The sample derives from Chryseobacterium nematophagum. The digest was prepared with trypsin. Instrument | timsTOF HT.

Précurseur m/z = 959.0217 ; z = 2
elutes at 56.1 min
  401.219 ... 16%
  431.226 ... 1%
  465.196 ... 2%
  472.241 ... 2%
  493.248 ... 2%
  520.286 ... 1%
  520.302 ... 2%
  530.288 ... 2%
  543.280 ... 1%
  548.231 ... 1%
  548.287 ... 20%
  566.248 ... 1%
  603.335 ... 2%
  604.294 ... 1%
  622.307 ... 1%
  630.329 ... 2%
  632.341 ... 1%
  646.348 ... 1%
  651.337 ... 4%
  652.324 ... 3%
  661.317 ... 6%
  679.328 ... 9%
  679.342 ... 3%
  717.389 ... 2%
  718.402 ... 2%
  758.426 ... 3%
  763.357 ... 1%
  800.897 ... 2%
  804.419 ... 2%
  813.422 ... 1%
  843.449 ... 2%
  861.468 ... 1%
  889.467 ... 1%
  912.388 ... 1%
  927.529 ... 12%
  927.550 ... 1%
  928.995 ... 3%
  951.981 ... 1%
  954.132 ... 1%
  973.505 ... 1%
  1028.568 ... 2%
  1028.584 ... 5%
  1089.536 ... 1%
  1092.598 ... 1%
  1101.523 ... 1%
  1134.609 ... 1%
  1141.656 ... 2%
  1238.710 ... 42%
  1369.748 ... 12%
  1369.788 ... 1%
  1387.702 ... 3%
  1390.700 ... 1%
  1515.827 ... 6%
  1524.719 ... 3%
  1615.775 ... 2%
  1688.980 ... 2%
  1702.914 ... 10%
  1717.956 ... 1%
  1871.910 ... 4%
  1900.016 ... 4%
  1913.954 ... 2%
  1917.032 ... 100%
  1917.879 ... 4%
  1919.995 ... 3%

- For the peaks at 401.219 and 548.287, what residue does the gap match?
  The spacing comes out at 147.068. That corresponds to phenylalanine (F), residue mass 147.068.

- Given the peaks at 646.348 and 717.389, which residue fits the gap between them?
  The spacing comes out at 71.041. That corresponds to alanine (A), residue mass 71.037.

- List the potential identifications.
  TLWFMPITPIAQENKK
Reliability: confident, 99%

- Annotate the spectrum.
    401.22 b3
  465.20 internal WFM
  548.29 b4
  646.35 y5
  661.32 b5-H2O
  679.33 b5
  717.39 y6
  843.45 y14-NH3++
  861.47 a7
  889.47 b7
  927.53 y8
  1028.57 y9
  1141.66 y10
  1238.71 y11
  1369.75 y12
  1702.91 y14
  1917.03 prec